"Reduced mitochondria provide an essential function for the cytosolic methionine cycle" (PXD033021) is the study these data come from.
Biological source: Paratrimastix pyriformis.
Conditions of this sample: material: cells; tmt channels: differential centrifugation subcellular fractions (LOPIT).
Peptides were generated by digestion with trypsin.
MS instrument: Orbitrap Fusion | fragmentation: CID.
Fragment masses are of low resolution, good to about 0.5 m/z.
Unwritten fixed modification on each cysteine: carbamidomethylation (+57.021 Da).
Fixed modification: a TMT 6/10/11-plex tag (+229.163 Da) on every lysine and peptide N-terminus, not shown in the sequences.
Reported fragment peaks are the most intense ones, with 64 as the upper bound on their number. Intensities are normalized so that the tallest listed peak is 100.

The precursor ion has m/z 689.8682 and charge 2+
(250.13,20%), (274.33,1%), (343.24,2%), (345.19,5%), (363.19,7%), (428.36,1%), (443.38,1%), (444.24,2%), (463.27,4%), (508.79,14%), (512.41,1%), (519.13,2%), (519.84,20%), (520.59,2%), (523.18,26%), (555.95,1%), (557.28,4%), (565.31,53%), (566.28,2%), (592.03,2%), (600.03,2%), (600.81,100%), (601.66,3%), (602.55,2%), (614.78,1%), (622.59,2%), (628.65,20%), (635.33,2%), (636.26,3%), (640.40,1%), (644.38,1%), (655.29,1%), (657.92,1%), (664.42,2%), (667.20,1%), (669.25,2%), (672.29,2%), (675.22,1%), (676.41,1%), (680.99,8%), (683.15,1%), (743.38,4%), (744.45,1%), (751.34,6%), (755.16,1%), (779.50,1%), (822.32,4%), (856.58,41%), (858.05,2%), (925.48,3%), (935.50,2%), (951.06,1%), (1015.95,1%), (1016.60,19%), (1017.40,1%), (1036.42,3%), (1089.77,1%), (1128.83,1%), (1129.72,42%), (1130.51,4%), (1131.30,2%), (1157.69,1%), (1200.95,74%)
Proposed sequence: LTLADICLAC
Estimated confidence: 99%
Elemental formula: C56[13C]4H104N13[15N]O18S2
Monoisotopic mass: 1377.7199 Da
Mass error: +1.4 ppm
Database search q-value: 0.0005
Source protein: DNA helicase (PAPYR_5678, A0ABQ8ULA4)
Taxon: Paratrimastix pyriformis
Termini: one end was not made by the enzyme
Order taken from the database: none
Marked peaks:
250.13 → y2
345.19 → y3-H2O
363.19 → y3
444.24 → b2
523.18 → y4
557.28 → b3
628.65 → b4
636.26 → y5
680.99 → p-H2O^2
743.38 → b5
744.45 → b5+i
751.34 → y6
822.32 → y7
856.58 → b6
935.50 → y8
1016.60 → b7
1036.42 → y9
1129.72 → b8
1200.95 → b9